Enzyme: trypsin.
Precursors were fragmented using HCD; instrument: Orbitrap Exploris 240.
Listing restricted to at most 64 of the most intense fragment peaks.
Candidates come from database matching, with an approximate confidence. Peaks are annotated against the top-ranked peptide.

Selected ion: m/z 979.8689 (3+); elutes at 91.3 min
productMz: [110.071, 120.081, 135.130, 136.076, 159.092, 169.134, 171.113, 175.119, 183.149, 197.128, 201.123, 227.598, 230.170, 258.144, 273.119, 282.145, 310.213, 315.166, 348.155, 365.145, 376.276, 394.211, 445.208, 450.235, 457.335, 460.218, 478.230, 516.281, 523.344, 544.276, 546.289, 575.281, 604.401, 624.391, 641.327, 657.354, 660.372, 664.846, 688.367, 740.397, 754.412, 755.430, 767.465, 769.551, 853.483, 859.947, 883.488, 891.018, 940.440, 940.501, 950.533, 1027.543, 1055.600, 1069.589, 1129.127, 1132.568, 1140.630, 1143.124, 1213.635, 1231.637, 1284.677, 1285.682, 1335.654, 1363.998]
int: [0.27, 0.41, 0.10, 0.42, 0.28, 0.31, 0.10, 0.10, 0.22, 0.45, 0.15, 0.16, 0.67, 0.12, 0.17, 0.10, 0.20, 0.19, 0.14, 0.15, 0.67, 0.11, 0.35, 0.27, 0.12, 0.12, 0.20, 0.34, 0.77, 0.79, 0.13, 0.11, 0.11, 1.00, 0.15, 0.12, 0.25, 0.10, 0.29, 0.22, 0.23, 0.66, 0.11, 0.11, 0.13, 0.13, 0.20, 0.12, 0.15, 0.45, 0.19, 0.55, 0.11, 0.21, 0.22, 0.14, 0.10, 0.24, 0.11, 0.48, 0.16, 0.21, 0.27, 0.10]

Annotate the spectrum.
376.276 is y1 +K[TMT6plex], 523.344 is y2 +F, 624.391 is y3 +T, 755.430 is y4 +M, 883.488 is y5 +Q, 940.501 is y6 +G, 1027.543 is y7 +S, 1140.630 is y8 +L, 1284.677 is y10 +SG, 365.145 is b4, 478.230 is b5 +L, 575.281 is b6 +P, 688.367 is b7 +L, 1132.568 is b11, 1231.637 is b12 +V, 460.218 is b5-H2O, 1213.635 is b12-H2O, 450.235 is a5, 660.372 is a7, 169.134 is VP-CO internal, 171.113 is GL internal, 197.128 is VP internal, 201.123 is LS internal, 258.144 is LSG internal, 273.119 is SGQ internal, 282.145 is PPS internal, 310.213 is PVI internal, 315.166 is SGGL internal, 348.155 is PSY internal, 445.208 is PPSY internal, 544.276 is PPSYV internal, 641.327 is PPSYVP internal, 120.081 is imm F, 136.076 is imm Y, 230.170 is cleaved tag, 1285.682 is y10 iso1

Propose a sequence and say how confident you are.
YSGGLPLPPSYVPVILSGLSGQMTFK[TMT6plex]
Certainty: near certain

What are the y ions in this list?
y1, y2, y3, y4, y5, y6, y7, y8 and y10.

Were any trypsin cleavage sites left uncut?
It has none.

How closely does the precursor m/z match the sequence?
The calculated value is m/z 979.8714, and the resulting error is -2.6 ppm.